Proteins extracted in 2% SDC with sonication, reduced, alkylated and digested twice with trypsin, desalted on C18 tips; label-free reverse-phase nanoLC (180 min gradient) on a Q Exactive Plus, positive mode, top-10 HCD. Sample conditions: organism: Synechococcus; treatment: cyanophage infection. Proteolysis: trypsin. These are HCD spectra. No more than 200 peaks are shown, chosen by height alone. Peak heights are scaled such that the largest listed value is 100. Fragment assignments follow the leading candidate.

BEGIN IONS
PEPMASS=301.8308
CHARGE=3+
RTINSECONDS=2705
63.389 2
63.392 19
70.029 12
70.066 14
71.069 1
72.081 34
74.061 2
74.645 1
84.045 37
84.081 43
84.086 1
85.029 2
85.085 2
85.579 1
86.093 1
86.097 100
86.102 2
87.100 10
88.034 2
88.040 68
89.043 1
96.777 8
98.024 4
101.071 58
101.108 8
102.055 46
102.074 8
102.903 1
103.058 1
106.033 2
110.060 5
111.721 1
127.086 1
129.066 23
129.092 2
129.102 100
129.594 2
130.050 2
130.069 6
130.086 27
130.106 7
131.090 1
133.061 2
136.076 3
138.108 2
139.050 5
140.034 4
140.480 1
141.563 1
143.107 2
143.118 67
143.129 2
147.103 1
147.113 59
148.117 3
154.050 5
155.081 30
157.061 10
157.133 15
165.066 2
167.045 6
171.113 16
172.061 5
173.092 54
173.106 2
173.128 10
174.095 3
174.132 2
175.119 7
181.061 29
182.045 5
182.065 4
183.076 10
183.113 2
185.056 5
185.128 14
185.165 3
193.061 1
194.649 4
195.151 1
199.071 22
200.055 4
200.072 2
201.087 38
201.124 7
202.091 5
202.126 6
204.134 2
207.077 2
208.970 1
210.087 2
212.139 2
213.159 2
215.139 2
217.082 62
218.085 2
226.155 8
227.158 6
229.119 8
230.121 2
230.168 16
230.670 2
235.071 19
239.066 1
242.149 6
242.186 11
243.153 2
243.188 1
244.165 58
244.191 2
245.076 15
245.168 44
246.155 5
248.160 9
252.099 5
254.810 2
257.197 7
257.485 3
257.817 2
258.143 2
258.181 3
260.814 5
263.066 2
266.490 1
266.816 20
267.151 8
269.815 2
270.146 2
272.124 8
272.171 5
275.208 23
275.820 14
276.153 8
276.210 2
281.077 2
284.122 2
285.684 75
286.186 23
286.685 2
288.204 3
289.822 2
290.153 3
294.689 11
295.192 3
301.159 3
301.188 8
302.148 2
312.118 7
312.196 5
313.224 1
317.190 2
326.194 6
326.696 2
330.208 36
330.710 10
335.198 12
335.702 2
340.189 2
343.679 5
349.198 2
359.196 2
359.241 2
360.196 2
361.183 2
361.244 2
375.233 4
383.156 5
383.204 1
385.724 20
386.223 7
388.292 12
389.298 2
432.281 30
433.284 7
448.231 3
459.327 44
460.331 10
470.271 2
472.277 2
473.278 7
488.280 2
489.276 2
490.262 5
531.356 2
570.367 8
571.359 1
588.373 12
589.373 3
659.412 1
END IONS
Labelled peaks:
y1 +K	147.11
y1++	74.06
y2 +K	275.21
y2++	138.11
y3 +L	388.29
y3++	194.65
y4 +A	459.33
y4++	230.17
y5 +E	588.37
y5++	294.69
y6 +A	659.41
y6++	330.21
b2 +DE	245.08
y1-H2O	129.10
y1-NH3	130.09
y2-H2O	257.20
y2-NH3	258.18
y5-H2O++	285.68
y7-H2O++	385.72
a1	88.04
a2	217.08
AEA internal	272.12
ALK internal	313.22
imm. E-H2O	84.05
imm. K-NH3	84.08
imm. L/I	86.10
imm. K	101.11
imm. E	102.06
imm. K-NH3 iso1	85.09
imm. L/I iso1	87.10
a1 iso1	89.04
imm. E iso1	103.06
y1-NH3 iso1	131.09
y1 iso1	148.12
y3++ iso1	195.15
a2 iso1	218.09
y4++ iso1	230.67
y2 iso1	276.21
y5-H2O++ iso1	286.19
y5-H2O++ iso2	286.69
y5++ iso1	295.19
y6++ iso1	330.71
y7-H2O++ iso1	386.22
y3 iso1	389.30
y4 iso1	460.33
y5 iso1	589.37
Top hit: DEAEALKK - very strong, 99%
Error: -0.4 ppm
Intensity explained: 47%
Observed mass: 902.471 Da
Stretches of unproven order: D1-E2